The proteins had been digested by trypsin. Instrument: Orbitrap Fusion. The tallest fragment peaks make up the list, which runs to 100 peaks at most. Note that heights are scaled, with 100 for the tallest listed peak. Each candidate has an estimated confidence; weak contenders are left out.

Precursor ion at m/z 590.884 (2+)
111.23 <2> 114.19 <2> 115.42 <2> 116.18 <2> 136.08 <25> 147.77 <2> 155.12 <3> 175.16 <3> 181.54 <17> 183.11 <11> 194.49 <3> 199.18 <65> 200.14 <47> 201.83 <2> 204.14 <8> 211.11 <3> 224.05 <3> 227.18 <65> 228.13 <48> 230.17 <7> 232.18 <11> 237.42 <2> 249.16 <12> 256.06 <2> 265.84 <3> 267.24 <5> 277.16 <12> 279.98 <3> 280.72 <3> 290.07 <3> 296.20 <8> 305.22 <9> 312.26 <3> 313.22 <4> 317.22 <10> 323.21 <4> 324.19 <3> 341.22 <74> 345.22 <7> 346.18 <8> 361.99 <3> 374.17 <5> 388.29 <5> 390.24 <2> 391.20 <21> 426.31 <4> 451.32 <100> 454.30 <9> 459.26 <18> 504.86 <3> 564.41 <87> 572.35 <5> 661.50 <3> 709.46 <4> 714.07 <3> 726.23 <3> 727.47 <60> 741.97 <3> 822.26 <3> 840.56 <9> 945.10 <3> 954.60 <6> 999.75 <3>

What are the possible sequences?
LLNLYIK[TMTpro]
Confidence in the match: 95%

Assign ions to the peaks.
[(451.32, "y1+ +K[TMTpro]"), (564.41, "y2+ +I"), (727.47, "y3+ +Y"), (840.56, "y4+ +L"), (954.60, "y5+ +N"), (227.18, "b2+ +LL"), (341.22, "b3+ +N"), (454.30, "b4+ +L"), (709.46, "y3-H2O+"), (323.21, "b3-H2O+"), (324.19, "b3-NH3+"), (199.18, "a2+"), (313.22, "a3+"), (426.31, "a4+"), (200.14, "int(LN-CO)"), (228.13, "int(LN)"), (249.16, "int(LY-CO)"), (277.16, "int(LY)"), (390.24, "int(LYI)"), (391.20, "int(NLY)"), (136.08, "immonium Y"), (305.22, "intact tag")]

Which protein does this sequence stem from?
CLIP-associating protein 1 (Clasp1, Q80TV8), residues 1510 to 1516; number of other genes with the same peptide: 2.

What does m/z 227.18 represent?
At m/z 227.18: b2+, corresponding to the first 2 residues (LL), charge 1+.